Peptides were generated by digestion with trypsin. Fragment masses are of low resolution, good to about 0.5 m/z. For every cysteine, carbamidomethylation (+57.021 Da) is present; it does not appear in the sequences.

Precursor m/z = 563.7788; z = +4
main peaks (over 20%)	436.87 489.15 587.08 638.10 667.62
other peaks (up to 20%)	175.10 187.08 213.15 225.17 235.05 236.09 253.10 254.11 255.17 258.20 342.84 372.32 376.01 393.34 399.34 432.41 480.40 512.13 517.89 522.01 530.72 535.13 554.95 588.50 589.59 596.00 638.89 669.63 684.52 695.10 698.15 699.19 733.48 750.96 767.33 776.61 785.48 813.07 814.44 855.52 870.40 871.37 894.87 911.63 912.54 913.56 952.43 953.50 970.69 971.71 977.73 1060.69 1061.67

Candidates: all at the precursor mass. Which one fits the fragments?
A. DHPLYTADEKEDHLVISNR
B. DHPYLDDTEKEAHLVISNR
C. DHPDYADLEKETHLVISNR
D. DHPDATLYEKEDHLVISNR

It's C: DHPDYADLEKETHLVISNR.

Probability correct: 0.99
Assigned peaks: 253.10: b2; 376.01: y3; 480.40: y12^3; 489.15: y4; 517.89: b13^3; 535.13: y9^2; 588.50: y5; 589.59: y5 M+1; 667.62: y17^3; 767.33: b13-H2O^2; 776.61: b13^2; 813.07: y14^2; 814.44: b7